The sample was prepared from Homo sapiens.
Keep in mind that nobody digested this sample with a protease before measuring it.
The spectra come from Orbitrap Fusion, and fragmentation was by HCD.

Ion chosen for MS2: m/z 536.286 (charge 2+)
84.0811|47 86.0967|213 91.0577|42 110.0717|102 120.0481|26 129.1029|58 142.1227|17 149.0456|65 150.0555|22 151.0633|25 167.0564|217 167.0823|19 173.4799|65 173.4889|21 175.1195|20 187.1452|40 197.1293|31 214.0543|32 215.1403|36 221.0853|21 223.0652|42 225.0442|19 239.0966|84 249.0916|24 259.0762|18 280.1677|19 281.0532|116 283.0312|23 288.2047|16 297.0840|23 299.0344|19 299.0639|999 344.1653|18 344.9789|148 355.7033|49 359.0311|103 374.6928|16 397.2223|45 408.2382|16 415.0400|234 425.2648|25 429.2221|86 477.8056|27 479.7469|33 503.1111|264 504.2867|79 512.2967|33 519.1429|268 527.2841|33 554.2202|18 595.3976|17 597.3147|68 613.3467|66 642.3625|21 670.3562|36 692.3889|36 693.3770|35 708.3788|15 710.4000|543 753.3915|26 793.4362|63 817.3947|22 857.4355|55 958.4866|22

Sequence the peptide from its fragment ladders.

A precursor at m/z 536.286 with charge 2+ means a neutral mass of 1070.557 Da.

Start at 19.018 (water plus a proton) and follow the y series from the C-terminus:
y2 288.2047: +269.1869 = possibly L/I + R
y3 425.2648: +137.0601 = H
y4 512.2967: +87.0319 = S
y5 613.3467: +101.0500 = T
y6 710.4000: +97.0533 = P
y7 857.4355: +147.0355 = M(+15.99)
y8 958.4866: +101.0511 = T
Delta (MH+ - last y): 113.08 = L/I

Combined: LTM[+15.9949]PTSH(269.1869 Da). These steps give only the mass of each gap. L stands for leucine or isoleucine, which have the same mass.

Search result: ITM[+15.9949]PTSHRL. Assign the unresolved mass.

269.1869 Da is RL, whose residues add up to 269.185.
Total: 1070.554 Da calculated, 1070.557 Da from the precursor.

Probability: 99%
Ions assigned: y2 (288.20), y3 (425.26), y4 (512.30), y5 (613.35), y6 (710.40), y6^2+ (355.70), y7 (857.44), y7^2+ (429.22), y8 (958.49), y8^2+ (479.75), b2 (215.14), y3-NH3 (408.24), y6-H2O (692.39), y6-NH3 (693.38), y7-CH4SO (793.44), y7-CH4SO^2+ (397.22), b2-H2O (197.13), b3-H2O (344.17), a2 (187.15), p-CH4SO^2+ (504.29), p-H2O^2+ (527.28), immonium L/I (86.10), immonium H (110.07)